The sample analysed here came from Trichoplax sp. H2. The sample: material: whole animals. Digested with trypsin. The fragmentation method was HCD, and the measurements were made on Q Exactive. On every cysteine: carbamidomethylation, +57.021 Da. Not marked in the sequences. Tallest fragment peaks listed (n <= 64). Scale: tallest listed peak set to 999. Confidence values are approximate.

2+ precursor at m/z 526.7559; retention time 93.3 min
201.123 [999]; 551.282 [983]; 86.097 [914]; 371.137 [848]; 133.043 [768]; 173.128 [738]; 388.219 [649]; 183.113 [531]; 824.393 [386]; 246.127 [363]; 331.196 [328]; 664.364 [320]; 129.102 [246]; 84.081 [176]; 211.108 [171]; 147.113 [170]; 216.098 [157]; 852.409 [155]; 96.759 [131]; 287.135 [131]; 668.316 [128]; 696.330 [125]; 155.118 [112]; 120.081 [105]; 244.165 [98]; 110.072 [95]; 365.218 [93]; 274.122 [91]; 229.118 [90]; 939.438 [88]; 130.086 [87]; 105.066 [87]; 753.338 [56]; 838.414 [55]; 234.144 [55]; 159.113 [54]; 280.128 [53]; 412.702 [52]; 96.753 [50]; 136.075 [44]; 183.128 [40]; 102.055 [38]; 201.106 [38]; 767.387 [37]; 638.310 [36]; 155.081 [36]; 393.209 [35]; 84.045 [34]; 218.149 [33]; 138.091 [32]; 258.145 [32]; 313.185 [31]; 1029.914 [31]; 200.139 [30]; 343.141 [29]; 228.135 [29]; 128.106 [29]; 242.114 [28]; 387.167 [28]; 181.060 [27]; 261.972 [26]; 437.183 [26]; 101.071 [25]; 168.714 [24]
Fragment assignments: 84.05 (E-H2O immonium) | 84.08 (K-NH3 immonium) | 86.10 (L/I immonium) | 102.06 (a1) | 129.10 (y1-H2O) | 130.09 (y1-NH3) | 133.04 (C(cam) immonium) | 136.08 (Y immonium) | 147.11 (y1) | 155.08 (internal GP) | 201.12 (a2) | 211.11 (b2-H2O) | 229.12 (b2) | 234.14 (y2) | 242.11 (internal GPS) | 246.13 (internal CI-CO) | 274.12 (internal CI) | 313.19 (y3-H2O) | 331.20 (y3) | 371.14 (b3-H2O) | 388.22 (y4) | 412.70 (y7++) | 437.18 (internal CIY) | 551.28 (y5) | 664.36 (y6) | 824.39 (y7)
First choice: EVCIYGPSK
Certainty: 0.99
Modified residues: only the fixed ones | Error: -3.4 ppm | Intensity explained: 69% | Backbone bonds with an ion: 7 of 8 | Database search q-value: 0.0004 | Protein: K Homology domain-containing protein (TRIADDRAFT_64399, B3SCJ7) | Residues: 119-127 | Order not fixed by the main ion series: E1-V2